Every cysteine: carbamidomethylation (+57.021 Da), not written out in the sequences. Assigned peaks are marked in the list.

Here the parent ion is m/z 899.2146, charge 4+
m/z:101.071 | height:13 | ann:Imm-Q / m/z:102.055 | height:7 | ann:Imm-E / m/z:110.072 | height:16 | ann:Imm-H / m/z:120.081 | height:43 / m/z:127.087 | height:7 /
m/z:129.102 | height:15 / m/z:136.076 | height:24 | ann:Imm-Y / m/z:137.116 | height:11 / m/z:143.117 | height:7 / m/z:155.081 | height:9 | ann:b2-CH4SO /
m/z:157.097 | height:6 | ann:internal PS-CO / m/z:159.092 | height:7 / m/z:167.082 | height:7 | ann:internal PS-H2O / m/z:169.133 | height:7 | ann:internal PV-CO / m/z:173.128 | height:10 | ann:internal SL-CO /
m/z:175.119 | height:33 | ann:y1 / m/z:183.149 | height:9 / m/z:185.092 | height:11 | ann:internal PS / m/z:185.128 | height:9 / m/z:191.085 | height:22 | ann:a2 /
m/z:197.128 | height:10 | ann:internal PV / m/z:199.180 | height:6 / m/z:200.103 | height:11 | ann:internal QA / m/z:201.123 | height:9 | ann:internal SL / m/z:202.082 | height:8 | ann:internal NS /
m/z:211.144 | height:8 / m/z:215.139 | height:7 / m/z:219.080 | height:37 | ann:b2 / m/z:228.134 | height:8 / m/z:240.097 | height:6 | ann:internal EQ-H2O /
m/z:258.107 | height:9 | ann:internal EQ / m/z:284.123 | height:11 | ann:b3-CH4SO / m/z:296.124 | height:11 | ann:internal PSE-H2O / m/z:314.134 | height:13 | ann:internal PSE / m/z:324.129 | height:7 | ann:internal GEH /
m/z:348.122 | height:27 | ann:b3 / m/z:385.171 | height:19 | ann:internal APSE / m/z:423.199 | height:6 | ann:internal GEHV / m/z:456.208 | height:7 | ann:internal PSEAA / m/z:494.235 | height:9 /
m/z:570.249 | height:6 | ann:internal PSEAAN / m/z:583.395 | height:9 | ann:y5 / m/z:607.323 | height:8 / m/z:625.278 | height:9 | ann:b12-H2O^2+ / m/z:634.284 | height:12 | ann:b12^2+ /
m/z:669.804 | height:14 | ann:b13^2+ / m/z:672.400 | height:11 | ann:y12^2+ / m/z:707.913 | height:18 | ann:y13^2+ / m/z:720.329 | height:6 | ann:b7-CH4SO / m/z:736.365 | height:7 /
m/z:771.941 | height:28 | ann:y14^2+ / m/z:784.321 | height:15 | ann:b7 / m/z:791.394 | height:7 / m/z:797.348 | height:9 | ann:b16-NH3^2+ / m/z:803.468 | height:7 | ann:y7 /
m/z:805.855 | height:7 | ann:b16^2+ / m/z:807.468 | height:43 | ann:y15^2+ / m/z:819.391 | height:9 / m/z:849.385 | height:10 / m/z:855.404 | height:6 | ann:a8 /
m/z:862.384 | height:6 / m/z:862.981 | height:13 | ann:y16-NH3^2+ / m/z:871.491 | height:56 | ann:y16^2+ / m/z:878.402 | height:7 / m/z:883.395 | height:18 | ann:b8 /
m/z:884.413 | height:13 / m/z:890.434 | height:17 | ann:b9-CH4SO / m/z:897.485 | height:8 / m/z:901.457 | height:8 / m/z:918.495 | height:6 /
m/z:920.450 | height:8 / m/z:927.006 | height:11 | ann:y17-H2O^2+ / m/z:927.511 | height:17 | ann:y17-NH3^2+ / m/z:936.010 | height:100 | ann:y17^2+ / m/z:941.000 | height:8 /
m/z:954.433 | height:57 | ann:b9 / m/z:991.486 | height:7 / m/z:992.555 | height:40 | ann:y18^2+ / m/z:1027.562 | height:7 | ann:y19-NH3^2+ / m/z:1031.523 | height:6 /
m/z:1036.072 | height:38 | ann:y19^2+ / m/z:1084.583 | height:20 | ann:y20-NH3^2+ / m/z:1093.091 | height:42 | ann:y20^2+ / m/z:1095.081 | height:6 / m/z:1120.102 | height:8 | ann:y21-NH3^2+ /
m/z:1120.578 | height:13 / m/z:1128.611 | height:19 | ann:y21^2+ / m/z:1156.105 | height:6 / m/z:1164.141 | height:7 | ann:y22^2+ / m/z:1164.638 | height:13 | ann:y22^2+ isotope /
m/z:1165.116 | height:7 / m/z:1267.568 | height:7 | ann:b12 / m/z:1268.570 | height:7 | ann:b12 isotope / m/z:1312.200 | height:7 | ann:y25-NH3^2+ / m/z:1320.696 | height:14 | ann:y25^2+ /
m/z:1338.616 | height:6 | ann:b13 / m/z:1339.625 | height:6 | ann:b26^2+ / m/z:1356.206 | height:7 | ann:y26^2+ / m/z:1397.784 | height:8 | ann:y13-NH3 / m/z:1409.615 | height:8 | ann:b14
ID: M(ox)AEIGEHVAPSEAANSLEQAQAAAERLGYPVLVR, probability 0.99
PTMs: oxidation on M1
Theoretical neutral mass: 3592.7944 Da
Error: +9.7 ppm
Bonds covered: 20 of 33
Protein match: Multifunctional protein CAD (CAD, P27708)
Protein positions: 522-555
Organism: Homo sapiens
Observed mass: 3592.829 Da

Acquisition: The analysed material came from Homo sapiens. Conditions of this sample: material: breast tumour tissue (FFPE) spiked with super-SILAC mix. Digestion of the proteins employed trypsin. For these spectra the fragmentation method was HCD.